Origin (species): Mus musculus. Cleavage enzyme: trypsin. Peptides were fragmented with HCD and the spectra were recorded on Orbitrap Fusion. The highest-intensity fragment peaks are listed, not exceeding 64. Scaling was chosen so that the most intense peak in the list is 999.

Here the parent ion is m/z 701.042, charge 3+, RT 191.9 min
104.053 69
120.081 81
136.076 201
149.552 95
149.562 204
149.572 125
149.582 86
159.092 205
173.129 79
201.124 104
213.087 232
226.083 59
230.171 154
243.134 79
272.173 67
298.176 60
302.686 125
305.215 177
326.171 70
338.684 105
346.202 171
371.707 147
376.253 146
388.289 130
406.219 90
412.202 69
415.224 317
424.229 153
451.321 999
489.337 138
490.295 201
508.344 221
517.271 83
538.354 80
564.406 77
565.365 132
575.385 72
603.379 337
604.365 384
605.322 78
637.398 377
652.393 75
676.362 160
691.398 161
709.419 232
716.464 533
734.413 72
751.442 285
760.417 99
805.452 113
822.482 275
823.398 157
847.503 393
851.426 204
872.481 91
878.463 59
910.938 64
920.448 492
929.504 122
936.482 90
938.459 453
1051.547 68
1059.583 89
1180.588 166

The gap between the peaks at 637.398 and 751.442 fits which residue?
Subtraction gives 114.044, which matches the residue mass of asparagine (N) (114.043).

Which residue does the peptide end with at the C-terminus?
K = lysine.

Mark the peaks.
mz,ion
451.321,y1 +K[TMTpro]
637.398,y2 +W
751.442,y3 +N
822.482,y4 +A
376.253,b1 +[TMTpro]-A
489.337,b2 +I
604.365,b3 +D
691.398,b4 +S
851.426,b5 +C[Carbamidomethyl]
938.459,b6 +S
1051.547,b7 +L
1180.588,b8 +E
734.413,y3-NH3
805.452,y4-NH3
920.448,b6-H2O
173.129,internal-SL-CO
201.124,internal-SL
243.134,internal-LE
159.092,Imm-W
305.215,cleaved tag

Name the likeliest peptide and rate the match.
[TMTpro]-AIDSC[Carbamidomethyl]SLEVANWK[TMTpro] (fairly high, 90%)

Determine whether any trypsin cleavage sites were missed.
Zero.